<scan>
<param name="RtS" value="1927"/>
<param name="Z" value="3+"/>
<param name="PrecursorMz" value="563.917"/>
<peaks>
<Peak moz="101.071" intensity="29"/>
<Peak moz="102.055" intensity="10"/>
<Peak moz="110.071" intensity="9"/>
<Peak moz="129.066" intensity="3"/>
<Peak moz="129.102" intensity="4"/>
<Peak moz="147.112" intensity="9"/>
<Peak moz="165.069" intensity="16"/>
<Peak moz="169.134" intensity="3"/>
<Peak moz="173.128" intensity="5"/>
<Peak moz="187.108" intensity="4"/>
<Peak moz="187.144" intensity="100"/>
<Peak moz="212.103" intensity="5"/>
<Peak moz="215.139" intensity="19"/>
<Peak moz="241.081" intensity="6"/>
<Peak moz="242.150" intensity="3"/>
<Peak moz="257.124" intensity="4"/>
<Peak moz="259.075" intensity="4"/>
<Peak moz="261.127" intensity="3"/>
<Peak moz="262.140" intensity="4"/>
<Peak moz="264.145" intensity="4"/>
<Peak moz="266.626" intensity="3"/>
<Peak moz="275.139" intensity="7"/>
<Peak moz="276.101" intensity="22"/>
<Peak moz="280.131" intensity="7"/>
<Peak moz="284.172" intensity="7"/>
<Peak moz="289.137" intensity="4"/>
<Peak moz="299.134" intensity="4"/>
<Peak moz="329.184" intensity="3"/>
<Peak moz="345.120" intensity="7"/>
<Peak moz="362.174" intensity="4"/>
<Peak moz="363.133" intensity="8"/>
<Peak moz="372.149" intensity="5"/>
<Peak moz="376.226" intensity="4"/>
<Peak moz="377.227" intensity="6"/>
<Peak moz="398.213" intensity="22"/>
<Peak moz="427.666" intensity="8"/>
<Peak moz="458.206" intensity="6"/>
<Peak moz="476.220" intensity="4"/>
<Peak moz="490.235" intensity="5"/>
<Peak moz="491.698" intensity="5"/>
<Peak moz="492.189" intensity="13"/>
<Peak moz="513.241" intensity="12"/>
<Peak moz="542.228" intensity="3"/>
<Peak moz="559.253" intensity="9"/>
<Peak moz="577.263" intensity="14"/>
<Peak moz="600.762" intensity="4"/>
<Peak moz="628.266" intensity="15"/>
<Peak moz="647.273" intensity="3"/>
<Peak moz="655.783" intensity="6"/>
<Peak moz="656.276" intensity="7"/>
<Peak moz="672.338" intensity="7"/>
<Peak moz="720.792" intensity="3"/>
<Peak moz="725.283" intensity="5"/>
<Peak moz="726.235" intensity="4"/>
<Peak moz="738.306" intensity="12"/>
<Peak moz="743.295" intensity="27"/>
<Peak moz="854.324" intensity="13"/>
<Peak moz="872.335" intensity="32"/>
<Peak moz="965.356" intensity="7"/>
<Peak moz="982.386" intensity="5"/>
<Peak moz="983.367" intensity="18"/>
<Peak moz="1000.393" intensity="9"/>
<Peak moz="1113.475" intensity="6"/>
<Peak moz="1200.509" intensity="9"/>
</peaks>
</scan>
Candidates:
- TLM(+15.99)QSLQEDDDGGHK (99%)
Precursor neutral mass: 1688.729 Da
Labelled peaks:
101.07 imm. Q
102.06 imm. E
110.07 imm. H
129.10 y1-H2O
147.11 y1
187.14 a2
215.14 b2
242.15 internal LQ
257.12 y5^2
261.13 internal LM(+15.99)
276.10 internal M(+15.99)Q
284.17 y2
329.18 internal QSL
345.12 internal M(+15.99)QS-H2O
362.17 b3
363.13 internal M(+15.99)QS
372.15 y7^2
398.21 y4
427.67 y8-H2O^2
490.24 b4
491.70 y9-H2O^2
492.19 y9-NH3^2
513.24 y5
559.25 b5-H2O
577.26 b5
600.76 y11^2
628.27 y6
655.78 y12-H2O^2
656.28 y12-NH3^2
672.34 b6-H2O
725.28 y7-H2O
738.31 y13^2
743.30 y7
854.32 y8-H2O
872.34 y8
982.39 y9-H2O
983.37 y9-NH3
1000.39 y9
1113.48 y10
1200.51 y11

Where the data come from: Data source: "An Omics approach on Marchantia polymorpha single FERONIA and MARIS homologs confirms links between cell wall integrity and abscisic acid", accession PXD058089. The sample material stems from Marchantia polymorpha. Experimental condition: run type: fraction series; material: thallus with rhizoids; pooled conditions: Tak-1, Tak-2, Mpfer-1, Mpmri-1; extract: strong cation exchange fractionation; fraction: SCX fraction 5. Protein digestion was performed with trypsin. Instrument: Q Exactive Plus; fragmentation: HCD.